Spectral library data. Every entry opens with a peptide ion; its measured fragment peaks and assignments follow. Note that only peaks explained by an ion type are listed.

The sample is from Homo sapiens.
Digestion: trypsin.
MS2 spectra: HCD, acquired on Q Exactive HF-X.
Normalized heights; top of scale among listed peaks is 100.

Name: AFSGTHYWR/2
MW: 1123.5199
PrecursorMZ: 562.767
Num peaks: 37
110.0716 9 H immonium
120.0808 86 F immonium
136.0751 3 Y immonium
175.1192 17 y1
191.1175 94 a2
207.1114 2 internal-FS-CO
219.1125 28 b2
235.1070 3 internal-FS
246.1065 2 internal-SGT
288.1328 2 b3-H2O
306.1441 3 b3
331.1628 24 y4(2+)
344.1706 2 y2-NH3
345.1526 2 b4-H2O
361.1979 17 y2
372.6805 4 y5-H2O(2+)
381.6852 5 y5(2+)
383.1640 2 internal-SGTH
401.1914 4 y6-H2O(2+)
410.1975 10 y6(2+)
444.7083 18 y7-H2O(2+)
453.7137 49 y7(2+)
518.2398 6 y8-H2O(2+)
524.2613 30 y3
527.2476 18 y8(2+)
553.7618 10 prec-H2O(2+)
573.2798 3 a6
601.2745 3 b6
661.3192 28 y4
762.3700 12 y5
764.3333 2 b7
802.3619 2 y6-NH3
819.3885 32 y6
888.4109 10 y7-H2O
889.3962 7 y7-NH3
906.4208 100 y7
1053.4840 4 y8
Conf.: very high, 99%

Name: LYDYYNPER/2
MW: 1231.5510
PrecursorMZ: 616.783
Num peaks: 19
136.0757 100 Y immonium
175.1188 20 y1
227.1019 2 internal-PE
249.1595 80 a2
251.1022 7 internal-YD-CO
277.1548 15 b2
279.0976 9 internal-YD
384.1873 14 y3-NH3
392.1805 18 b3
401.2141 18 y3
442.1614 7 internal-YDY
498.2281 6 y4-NH3
515.2558 17 y4
678.3222 31 y5
841.3774 47 y6
938.3936 3 y7-H2O
956.4101 99 y7
1101.4592 2 y8-H2O
1119.4733 22 y8
Conf.: very high, 99%

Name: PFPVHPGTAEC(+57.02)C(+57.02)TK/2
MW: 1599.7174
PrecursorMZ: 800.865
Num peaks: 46
110.0715 39 H immonium
120.0810 3 F immonium
129.1022 4 y1-H2O
130.0865 3 y1-NH3
133.0429 2 C(cam) immonium
147.1128 4 y1
169.1335 13 internal-PV-CO
197.1283 5 internal-PV
217.1334 37 a2
230.1503 2 y2-H2O
235.1188 10 internal-HP
237.1346 5 internal-VH
245.1283 40 b2
248.1603 6 y2
334.1870 34 internal-PVH
342.1810 14 b3
344.1969 2 internal-FPV
408.1906 5 y3
413.2545 6 a4
441.2495 12 b4
456.2082 2 internal-PGTAE
481.2558 4 internal-FPVH
503.2097 2 y9-H2O(2+)
512.2146 10 y9(2+)
550.3132 16 a5
560.3035 2 b5-H2O
568.2209 11 y4
571.7391 16 y10-H2O(2+)
578.3085 23 b5
580.7444 25 y10(2+)
616.2429 2 internal-PGTAEC(+57.02)
669.7984 3 y12-H2O(2+)
678.8053 51 y12(2+)
697.2628 4 y5
752.3394 10 y13(2+)
768.3007 5 y6
792.3584 2 prec-NH3(2+)
869.3460 4 y7
926.3719 14 y8
1005.4094 6 y9-H2O
1023.4232 100 y9
1033.5143 2 b10
1142.4734 5 y10-H2O
1160.4830 11 y10
1259.5532 3 y11
1356.6057 10 y12
Conf.: very high, 99%